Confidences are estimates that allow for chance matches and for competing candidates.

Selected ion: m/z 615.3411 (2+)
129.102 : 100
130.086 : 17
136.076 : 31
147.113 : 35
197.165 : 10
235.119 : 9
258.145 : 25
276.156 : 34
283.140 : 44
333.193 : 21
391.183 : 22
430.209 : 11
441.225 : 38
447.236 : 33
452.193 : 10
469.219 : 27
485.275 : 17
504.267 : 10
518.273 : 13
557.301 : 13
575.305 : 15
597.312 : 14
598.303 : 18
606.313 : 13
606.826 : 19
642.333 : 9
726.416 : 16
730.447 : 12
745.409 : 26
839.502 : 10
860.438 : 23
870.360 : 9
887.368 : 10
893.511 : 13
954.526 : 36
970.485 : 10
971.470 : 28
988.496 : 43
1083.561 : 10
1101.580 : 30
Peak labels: 147.113 (y1), 276.156 (y2), 391.183 (y3), 504.267 (y4), 575.305 (y5), 745.409 (y7), 860.438 (y8), 988.496 (y9), 1101.580 (y10), 485.275 (b4), 726.416 (b7), 839.502 (b8), 954.526 (b9), 1083.561 (b10), 129.102 (y1-H2O), 130.086 (y1-NH3), 258.145 (y2-H2O), 970.485 (y9-H2O), 971.470 (y9-NH3), 606.826 (precursor-NH3++)
Ranked matches: {"KIQDGLAIDEK": "99%"}
Modified residues: none
Molecular formula: C53H92N14O19
Theoretical neutral mass: 1228.6663 Da
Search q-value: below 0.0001
Measured neutral mass: 1228.668 Da

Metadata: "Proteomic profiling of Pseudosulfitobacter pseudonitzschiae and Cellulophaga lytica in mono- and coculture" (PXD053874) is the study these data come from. The study covers Cellulophaga lytica and Pseudosulfitobacter pseudonitzschiae. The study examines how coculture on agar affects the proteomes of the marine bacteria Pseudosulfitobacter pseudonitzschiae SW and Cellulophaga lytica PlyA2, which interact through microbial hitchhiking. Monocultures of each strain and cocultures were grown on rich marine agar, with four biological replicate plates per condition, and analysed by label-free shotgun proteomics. Conditions of this sample: material: cells from agar colonies; medium: RMAR agar (1.2% agar). The protease here was trypsin. Mass spectrometer: Orbitrap Exploris 480. Fragmentation method: HCD.